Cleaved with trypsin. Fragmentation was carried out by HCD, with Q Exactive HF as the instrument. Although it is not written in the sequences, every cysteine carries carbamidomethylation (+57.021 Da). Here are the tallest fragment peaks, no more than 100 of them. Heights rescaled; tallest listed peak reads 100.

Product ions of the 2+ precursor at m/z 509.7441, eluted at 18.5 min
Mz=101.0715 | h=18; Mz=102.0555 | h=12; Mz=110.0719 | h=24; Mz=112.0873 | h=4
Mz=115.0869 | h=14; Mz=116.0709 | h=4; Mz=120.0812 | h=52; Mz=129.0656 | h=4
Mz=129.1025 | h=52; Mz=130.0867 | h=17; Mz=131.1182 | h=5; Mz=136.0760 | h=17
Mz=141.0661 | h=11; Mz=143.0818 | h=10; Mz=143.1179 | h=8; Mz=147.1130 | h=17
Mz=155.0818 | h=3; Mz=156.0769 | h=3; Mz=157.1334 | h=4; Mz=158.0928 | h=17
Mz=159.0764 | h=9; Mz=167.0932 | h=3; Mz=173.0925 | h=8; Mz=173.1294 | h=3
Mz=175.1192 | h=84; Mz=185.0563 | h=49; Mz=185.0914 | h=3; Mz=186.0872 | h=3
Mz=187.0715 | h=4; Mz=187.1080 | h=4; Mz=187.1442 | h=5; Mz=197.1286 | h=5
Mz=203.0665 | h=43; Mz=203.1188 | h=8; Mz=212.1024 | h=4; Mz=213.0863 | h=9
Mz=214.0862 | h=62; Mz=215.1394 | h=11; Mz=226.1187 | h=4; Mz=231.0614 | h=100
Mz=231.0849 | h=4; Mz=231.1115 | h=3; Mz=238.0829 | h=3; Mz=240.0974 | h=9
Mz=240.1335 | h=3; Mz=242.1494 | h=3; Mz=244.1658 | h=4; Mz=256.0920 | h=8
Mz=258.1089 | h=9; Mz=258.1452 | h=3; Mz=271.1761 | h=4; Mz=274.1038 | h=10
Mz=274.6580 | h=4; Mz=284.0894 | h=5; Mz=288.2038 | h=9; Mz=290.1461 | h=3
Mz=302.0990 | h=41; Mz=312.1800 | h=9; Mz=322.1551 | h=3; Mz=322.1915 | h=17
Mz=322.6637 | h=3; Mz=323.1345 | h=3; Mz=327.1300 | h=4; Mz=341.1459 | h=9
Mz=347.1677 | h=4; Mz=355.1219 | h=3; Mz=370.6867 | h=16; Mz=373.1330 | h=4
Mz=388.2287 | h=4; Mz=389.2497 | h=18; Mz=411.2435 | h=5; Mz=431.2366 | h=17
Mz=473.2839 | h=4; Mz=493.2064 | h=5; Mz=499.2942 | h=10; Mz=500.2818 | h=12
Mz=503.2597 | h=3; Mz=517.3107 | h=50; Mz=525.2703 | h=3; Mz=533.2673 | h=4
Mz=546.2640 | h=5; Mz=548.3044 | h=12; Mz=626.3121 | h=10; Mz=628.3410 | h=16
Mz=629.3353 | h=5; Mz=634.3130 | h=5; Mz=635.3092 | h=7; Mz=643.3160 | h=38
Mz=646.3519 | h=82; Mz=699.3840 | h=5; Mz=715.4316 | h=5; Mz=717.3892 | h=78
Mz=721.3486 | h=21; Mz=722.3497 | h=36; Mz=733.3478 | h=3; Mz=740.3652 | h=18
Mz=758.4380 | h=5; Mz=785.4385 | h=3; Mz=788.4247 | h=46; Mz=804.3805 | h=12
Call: DDAAEQTIR [0.99]
Formula: C40H67N13O18
Calculated monoisotopic mass: 1017.4727 Da
Precursor mass error: +0.9 ppm
Share of listed intensity explained: 51%
Bond coverage: 7 of 8
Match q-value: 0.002
Neutral mass: 1017.474 Da
Termini: one end was not made by the enzyme
Stretches of unproven order: none
Annotation: {"101.07": "immonium Q", "102.06": "immonium E", "112.09": "immonium R-NH3", "115.09": "int AA-CO", "143.08": "int AA", "158.09": "y1-NH3+", "159.08": "int DA-CO", "175.12": "y1+", "187.07": "int DA", "187.14": "int TI-CO", "197.13": "int TI-H2O", "203.07": "a2+", "215.14": "int TI", "231.06": "b2+", "240.10": "int EQ-H2O", "258.11": "int EQ", "271.18": "y2-NH3+", "274.10": "a3+", "284.09": "b3-H2O+", "288.20": "y2+", "302.10": "b3+", "355.12": "b4-H2O+", "373.13": "b4+", "389.25": "y3+", "499.29": "y4-H2O+", "500.28": "y4-NH3+", "517.31": "y4+", "628.34": "y5-H2O+", "646.35": "y5+", "699.38": "y6-H2O+", "717.39": "y6+", "788.42": "y7+"}